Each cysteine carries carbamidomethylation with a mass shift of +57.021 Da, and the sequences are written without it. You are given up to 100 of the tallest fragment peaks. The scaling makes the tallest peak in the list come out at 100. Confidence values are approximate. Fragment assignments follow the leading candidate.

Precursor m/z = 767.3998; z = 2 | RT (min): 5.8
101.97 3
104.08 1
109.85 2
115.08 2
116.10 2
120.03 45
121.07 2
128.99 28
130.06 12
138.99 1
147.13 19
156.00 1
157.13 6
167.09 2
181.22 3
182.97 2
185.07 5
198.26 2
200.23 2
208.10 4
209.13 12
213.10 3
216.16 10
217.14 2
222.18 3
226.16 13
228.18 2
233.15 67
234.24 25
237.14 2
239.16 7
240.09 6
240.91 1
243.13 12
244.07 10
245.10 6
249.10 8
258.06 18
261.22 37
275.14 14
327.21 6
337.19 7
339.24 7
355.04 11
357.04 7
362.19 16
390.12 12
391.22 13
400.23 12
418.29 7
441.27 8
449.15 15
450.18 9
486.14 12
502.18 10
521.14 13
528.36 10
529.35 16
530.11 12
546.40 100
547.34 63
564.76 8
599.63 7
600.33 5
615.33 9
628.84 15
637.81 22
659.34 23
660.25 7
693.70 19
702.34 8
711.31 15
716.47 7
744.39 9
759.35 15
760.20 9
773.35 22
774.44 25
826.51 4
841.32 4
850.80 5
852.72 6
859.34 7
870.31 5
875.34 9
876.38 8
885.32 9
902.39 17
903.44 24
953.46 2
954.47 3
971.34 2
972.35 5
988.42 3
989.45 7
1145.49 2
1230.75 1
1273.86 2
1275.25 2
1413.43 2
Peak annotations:
y1 +K 147.13
y2 +Q 275.14
y4 +SS 449.15
y5 +P 546.40
y6 +L 659.34
y7 +N 773.35
y8 +E 902.39
y11++ +ENK 637.81
y12++ +F 711.31
b2 +LF 261.22
b3 +E 390.12
b7 875.34
b8 +L 988.42
y1-H2O 128.99
y2-NH3 258.06
y8-NH3 885.32
b2-H2O 243.13
b4-H2O 486.14
b5-NH3 615.33
b6-NH3 744.39
a2 233.15
y3 or a3 362.19
imm. F 120.03
y6 isotope 660.25
Peptide call: LFENKENLPSSQK (0.99)
Mods: none
Chemical formula: C67H108N18O23
Theoretical neutral mass: 1532.7835 Da
Backbone bonds with an ion: 10 of 12
Neutral mass: 1532.785 Da
Residues the ladder does not order: N4-K5

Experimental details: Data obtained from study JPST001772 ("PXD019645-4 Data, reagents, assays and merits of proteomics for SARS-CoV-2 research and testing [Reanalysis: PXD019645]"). Digestion protease: trypsin. Instrument = Orbitrap Fusion Lumos. The fragment scans are low resolution (about ±0.5 m/z).